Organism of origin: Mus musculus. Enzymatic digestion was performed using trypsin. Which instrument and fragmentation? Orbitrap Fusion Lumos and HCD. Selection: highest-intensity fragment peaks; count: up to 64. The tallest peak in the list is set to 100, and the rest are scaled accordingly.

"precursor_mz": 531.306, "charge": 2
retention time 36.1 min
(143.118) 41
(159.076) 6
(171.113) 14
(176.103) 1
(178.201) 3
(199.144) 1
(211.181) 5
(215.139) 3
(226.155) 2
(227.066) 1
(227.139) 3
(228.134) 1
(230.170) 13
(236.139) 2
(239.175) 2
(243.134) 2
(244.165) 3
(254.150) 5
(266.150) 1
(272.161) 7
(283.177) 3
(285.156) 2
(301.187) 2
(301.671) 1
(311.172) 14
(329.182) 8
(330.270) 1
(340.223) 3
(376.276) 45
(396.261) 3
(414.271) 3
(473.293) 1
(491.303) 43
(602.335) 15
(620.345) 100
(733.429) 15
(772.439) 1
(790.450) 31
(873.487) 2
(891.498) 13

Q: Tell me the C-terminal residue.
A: That is lysine (K).

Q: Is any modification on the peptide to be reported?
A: Yes. On the peptide: a TMT 6/10/11-plex tag on K8.

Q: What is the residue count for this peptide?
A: 8 residues long.

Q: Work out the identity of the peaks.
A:
ion	m/z
a(2)	143.118
int(TG)	159.076
b(2)	171.113
int(IT)	215.139
cleaved tag	230.170
int(IE)	243.134
a(3)	244.165
b(3)-H2O	254.150
b(3)	272.161
a(4)	301.187
b(4)-H2O	311.172
b(4)	329.182
y(1)	376.276
y(2)-H2O	473.293
y(2)	491.303
y(3)-H2O	602.335
y(3)	620.345
y(4)	733.429
y(5)-H2O	772.439
y(5)	790.450
y(6)-H2O	873.487
y(6)	891.498

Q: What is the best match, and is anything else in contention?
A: GITGIEDK(+229.16) [99%]